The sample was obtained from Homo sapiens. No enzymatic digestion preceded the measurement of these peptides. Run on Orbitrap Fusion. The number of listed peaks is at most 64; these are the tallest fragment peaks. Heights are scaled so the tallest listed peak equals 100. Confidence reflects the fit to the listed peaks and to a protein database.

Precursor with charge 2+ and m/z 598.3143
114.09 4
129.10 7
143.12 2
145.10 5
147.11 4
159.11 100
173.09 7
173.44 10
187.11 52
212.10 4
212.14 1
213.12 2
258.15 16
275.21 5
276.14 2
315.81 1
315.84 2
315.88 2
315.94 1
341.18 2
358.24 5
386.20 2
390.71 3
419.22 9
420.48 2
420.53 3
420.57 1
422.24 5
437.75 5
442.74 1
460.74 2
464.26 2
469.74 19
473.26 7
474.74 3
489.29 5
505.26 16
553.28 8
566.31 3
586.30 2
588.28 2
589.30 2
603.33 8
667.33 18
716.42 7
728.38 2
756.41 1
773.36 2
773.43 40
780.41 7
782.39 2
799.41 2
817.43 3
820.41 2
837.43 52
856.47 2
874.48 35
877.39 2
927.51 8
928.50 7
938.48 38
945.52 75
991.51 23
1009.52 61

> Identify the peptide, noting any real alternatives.
SVATGLNMM(+15.99)KK 0.95; SVATGLNM(+15.99)MKK 0.05

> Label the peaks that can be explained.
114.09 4 n/a
129.10 7 y1-H2O
143.12 2 n/a
145.10 5 internal AT-CO
147.11 4 y1
159.11 100 a2
173.09 7 internal AT
173.44 10 n/a
187.11 52 b2
212.10 4 n/a
212.14 1 n/a
213.12 2 n/a
258.15 16 b3
275.21 5 y2
276.14 2 internal M(+15.99)K
315.81 1 n/a
315.84 2 n/a
315.88 2 n/a
315.94 1 n/a
341.18 2 b4-H2O
358.24 5 y3-CH4SO
386.20 2 internal TGLN
390.71 3 y6^2
419.22 9 y7^2
420.48 2 n/a
420.53 3 n/a
420.57 1 n/a
422.24 5 y3
437.75 5 y8-CH4SO^2
442.74 1 n/a
460.74 2 y8-H2O^2
464.26 2 n/a
469.74 19 y8^2
473.26 7 y9-CH4SO^2
474.74 3 n/a
489.29 5 y4-CH4SO
505.26 16 y9^2
553.28 8 y4
566.31 3 p-CH4SO^2
586.30 2 n/a
588.28 2 n/a
589.30 2 p-H2O^2
603.33 8 y5-CH4SO
667.33 18 y5
716.42 7 y6-CH4SO
728.38 2 n/a
756.41 1 n/a
773.36 2 n/a
773.43 40 y7-CH4SO
780.41 7 y6
782.39 2 n/a
799.41 2 n/a
817.43 3 n/a
820.41 2 y7-NH3
837.43 52 y7
856.47 2 n/a
874.48 35 y8-CH4SO
877.39 2 n/a
927.51 8 n/a
928.50 7 n/a
938.48 38 y8
945.52 75 y9-CH4SO
991.51 23 y9-H2O
1009.52 61 y9

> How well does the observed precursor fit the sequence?
The calculated m/z is 598.3123, so the error is +3.3 ppm.